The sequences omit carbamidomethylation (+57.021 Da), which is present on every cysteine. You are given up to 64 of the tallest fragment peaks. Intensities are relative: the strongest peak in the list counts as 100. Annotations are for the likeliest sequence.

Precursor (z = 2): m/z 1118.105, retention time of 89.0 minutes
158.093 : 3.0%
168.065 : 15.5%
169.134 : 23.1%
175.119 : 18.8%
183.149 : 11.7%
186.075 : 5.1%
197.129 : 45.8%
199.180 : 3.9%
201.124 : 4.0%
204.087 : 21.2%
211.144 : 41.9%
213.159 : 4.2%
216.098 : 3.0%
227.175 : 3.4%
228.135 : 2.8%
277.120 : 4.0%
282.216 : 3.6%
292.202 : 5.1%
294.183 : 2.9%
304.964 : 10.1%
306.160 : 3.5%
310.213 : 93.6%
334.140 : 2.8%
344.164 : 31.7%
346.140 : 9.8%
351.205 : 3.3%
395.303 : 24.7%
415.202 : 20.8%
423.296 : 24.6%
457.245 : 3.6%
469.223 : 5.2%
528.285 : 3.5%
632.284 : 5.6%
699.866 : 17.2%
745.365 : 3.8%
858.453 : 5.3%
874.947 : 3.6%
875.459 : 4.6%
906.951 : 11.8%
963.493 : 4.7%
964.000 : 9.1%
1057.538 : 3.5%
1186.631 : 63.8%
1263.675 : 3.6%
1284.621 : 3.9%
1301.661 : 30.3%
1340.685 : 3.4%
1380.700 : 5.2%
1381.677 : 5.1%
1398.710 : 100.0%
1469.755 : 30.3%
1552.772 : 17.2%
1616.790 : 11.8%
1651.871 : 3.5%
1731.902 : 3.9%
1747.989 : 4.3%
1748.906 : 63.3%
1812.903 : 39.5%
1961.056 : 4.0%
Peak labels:
* 175.119 = y1
* 306.160 = y2
* 469.223 = y3
* 632.284 = y4
* 745.365 = y5
* 858.453 = y6
* 1186.631 = y9
* 1301.661 = y10
* 1398.710 = y11
* 699.866 = y11²⁺
* 1469.755 = y12
* 1616.790 = y13
* 1812.903 = y15
* 906.951 = y15²⁺
* 963.493 = y16²⁺
* 211.144 = b2
* 310.213 = b3
* 423.296 = b4
* 158.093 = y1-NH3
* 1284.621 = y10-NH3
* 1380.700 = y11-H2O
* 1381.677 = y11-NH3
* 1748.906 = y15-CH4SO
* 1961.056 = y17-CH4SO
* 292.202 = b3-H2O
* 183.149 = a2
* 282.216 = a3
* 395.303 = a4
* 169.134 = internal PV-CO
* 197.129 = internal PV
* 199.180 = internal LL-CO
* 213.159 = internal VL
* 216.098 = internal SQ
* 227.175 = internal LL
* 344.164 = internal PVM(ox)
* 415.202 = internal PVM(ox)A
* 457.245 = internal LPVM(ox)
* 964.000 = y16²⁺ M+1
Leading candidate: IPVLPVM(ox)APN(deam)SQLLLYYMR (0.98)
Mods: oxidation on M7 and deamidation on N10
Calculated mass: 2234.1843 Da
Backbone bonds with an ion: 14 of 18

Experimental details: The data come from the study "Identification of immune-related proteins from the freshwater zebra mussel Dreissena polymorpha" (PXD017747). The sample was obtained from Dreissena polymorpha. The study looks for immune proteins of the zebra mussel Dreissena polymorpha by exposing pooled hemolymph ex vivo for 4 h to the protozoan Cryptosporidium parvum or to RNA poly I:C (a virus mimic), against unexposed controls. Hemocytes and plasma were analysed separately by label-free shotgun proteomics, with five replicates per condition and compartment. Digestion of the proteins employed trypsin. Analysis was carried out on Q Exactive HF.